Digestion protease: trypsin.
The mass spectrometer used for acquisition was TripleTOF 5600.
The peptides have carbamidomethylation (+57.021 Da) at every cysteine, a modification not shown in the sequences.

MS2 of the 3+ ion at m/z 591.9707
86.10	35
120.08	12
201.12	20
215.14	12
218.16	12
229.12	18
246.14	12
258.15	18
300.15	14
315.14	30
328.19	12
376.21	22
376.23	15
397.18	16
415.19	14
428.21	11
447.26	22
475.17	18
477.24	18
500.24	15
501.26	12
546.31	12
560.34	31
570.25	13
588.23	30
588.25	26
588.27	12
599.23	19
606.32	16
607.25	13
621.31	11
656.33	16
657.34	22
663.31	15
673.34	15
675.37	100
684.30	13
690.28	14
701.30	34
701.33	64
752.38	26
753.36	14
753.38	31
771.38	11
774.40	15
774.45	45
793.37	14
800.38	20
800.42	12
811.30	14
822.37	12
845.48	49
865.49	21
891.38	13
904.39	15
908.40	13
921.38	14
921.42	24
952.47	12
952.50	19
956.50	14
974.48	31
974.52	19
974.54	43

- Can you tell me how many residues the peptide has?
  Its length is 17 residues.

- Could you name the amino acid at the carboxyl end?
  Lysine, symbol K.

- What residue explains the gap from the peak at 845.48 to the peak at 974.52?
  A residue mass of 129.04, that of glutamate (E), matches the observed gap of 129.04.

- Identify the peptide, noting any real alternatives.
  1) ICQADIVEAVDIASAAK (99%)

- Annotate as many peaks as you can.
  86.10 (L/I immonium), 201.12 (y2-NH3), 328.19 (internal-DIV), 376.21 (y4), 415.19 (internal-EAVD), 428.21 (internal-QADI), 447.26 (y5), 560.34 (y6), 588.25 (b5), 675.37 (y7), 684.30 (b6-NH3), 701.33 (b6), 774.45 (y8), 800.38 (b7), 845.48 (y9), 956.50 (y10-H2O), 974.52 (y10)

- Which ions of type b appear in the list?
  b5, b6 and b7.

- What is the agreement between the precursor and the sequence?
  Against the calculated m/z of 591.9732, the error is -4.3 ppm.

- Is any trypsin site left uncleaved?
  There are none.

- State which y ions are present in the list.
  y4, y5, y6, y7, y8, y9 and y10.